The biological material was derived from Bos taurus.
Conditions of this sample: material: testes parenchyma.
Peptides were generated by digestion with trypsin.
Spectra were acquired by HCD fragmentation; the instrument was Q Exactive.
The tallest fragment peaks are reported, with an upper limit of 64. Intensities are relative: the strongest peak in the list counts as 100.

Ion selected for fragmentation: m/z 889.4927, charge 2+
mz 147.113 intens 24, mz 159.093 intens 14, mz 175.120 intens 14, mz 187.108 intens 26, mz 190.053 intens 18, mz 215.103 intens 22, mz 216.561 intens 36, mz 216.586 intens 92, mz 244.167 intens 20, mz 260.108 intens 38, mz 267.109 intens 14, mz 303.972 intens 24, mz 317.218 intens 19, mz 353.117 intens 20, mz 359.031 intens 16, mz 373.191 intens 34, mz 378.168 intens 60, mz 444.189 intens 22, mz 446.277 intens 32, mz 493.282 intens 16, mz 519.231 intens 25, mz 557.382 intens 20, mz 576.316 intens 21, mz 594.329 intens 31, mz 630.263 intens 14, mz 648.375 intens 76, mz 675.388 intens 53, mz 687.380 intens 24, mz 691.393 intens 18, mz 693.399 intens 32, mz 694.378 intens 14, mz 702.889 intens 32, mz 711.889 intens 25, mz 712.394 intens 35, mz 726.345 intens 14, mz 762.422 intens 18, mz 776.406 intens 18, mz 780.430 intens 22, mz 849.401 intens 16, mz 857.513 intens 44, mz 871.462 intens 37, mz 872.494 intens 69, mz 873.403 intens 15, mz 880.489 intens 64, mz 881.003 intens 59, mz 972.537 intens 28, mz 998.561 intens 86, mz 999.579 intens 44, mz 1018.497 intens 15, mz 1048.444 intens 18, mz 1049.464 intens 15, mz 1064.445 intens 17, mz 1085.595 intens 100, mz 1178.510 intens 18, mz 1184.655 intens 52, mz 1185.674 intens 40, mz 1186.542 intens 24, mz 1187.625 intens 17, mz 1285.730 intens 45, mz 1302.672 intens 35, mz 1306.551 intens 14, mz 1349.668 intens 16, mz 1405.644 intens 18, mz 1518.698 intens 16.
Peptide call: LLEHTVSPSAADVLVAR
Assignment confidence: almost certain
Theoretical neutral mass: 1776.9734 Da
Precursor error: -1.4 ppm
Source protein: Tether containing UBX domain for GLUT4 (ASPSCR1, A5PK76)
Precursor neutral mass: 1776.971 Da
Order not fixed by the main ion series: P8-D12, V13-A16
Ion assignments:
175.12  y1
493.28  b4
557.38  y5
576.32  b5-H2O
594.33  b5
675.39  b6-H2O
693.40  b6
702.89  y14-H2O++
711.89  y14++
712.39  y14++ iso1
762.42  b7-H2O
776.41  y15++
780.43  b7
880.49  precursor-H2O++
881.00  precursor-NH3++
998.56  y10
1085.60  y11
1184.66  y12
1285.73  y13
1302.67  b13-H2O